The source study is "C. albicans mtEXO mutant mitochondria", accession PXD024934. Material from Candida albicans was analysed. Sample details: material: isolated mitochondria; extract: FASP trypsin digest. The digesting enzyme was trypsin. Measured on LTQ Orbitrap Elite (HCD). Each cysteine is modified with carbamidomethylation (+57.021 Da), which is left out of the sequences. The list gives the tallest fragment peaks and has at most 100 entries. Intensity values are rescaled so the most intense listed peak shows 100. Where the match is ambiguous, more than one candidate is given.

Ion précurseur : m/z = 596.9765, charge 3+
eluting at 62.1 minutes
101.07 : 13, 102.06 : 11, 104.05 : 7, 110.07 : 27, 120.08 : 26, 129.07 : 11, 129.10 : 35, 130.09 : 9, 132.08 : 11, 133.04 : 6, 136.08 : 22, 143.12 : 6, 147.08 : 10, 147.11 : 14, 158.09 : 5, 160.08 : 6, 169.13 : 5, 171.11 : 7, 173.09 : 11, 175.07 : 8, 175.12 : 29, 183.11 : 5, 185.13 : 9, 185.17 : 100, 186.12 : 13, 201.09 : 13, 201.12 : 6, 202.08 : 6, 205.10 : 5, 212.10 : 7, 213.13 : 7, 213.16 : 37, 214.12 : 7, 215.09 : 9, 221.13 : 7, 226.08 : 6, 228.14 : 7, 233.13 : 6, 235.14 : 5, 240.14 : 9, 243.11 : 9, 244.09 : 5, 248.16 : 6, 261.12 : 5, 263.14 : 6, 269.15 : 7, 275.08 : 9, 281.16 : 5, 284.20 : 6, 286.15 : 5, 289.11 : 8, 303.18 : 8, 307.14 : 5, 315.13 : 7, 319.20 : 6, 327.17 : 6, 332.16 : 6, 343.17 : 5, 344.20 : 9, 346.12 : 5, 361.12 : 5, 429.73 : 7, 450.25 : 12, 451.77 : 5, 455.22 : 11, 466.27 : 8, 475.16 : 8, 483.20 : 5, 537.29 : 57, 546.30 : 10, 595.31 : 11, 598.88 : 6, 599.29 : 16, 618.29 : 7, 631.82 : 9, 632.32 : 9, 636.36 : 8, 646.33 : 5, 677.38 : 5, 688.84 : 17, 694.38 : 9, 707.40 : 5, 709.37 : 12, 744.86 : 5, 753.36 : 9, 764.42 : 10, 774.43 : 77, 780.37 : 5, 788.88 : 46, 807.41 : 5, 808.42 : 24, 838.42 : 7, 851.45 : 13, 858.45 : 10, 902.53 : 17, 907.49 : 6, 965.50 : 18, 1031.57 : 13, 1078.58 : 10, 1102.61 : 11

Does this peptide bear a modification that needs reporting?
Modifications to report: none.

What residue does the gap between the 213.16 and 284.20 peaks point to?
Delta = 71.04; match: alanine (A) (residue mass 71.04).

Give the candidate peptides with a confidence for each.
LVAENCAEKPNIFQR (99%)

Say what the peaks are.
y1 (175.12), y2 (303.18), y3 (450.25), y5 (677.38), y6 (774.43), y7 (902.53), y7^2 (451.77), y8 (1031.57), y9 (1102.61), y10^2 (631.82), y11^2 (688.84), y12^2 (753.36), y13^2 (788.88), y14^2 (838.42), b2 (213.16), b3 (284.20), y1-NH3 (158.09), y2-NH3 (286.15), y4-NH3 (546.30), y12-NH3^2 (744.86), y13-NH3^2 (780.37), a2 (185.17), int. AEN (315.13), int. NCA (346.12), int. CAE (361.12), int. AENC (475.16), immonium Q (101.07), immonium E (102.06), immonium F (120.08), immonium C(cam) (133.04), y10^2 M+1 (632.32)